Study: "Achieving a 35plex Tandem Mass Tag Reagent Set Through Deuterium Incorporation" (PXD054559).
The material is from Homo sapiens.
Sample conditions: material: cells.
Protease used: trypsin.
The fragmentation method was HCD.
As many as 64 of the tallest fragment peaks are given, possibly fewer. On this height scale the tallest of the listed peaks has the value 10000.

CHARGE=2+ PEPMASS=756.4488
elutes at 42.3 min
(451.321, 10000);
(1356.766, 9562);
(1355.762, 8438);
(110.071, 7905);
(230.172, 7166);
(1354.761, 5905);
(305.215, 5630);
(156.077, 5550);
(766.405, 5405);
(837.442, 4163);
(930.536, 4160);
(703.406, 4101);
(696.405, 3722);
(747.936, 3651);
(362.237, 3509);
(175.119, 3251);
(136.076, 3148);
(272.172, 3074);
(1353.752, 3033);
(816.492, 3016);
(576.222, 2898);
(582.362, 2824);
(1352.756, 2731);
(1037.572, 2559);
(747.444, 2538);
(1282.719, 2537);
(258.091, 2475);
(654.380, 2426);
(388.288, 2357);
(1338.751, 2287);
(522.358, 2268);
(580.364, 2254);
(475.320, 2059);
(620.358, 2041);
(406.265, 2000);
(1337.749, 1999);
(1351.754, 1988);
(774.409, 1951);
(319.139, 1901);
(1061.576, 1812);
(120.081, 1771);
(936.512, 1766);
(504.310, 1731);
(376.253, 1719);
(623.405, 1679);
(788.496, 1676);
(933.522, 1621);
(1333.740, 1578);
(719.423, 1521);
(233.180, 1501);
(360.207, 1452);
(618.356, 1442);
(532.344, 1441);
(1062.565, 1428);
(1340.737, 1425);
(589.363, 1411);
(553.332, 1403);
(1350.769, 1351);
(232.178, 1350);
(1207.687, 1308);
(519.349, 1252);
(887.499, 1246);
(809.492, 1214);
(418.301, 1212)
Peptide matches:
* [TMTpro]-GLGGNLNMK[TMTpro], probability 99%
Elemental formula: C53[13C]14H116N14[15N]4O18S
Backbone bonds with an ion: 8 of 8
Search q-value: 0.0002
Organism: Homo sapiens
Stretches of unproven order: none
Peak identities: intact tag at 305.215 | b(1) at 362.237 | y(1) at 451.321 | b(2) at 475.320 | b(3) at 532.344 | y(2) at 582.362 | b(4) at 589.363 | y(3) at 696.405 | b(5) at 703.406 | p-H2O++ at 747.444 | p-NH3++ at 747.936 | a(6) at 788.496 | y(4) at 809.492 | b(6) at 816.492 | b(7) at 930.536 | y(7) at 1037.572 | b(8) at 1061.576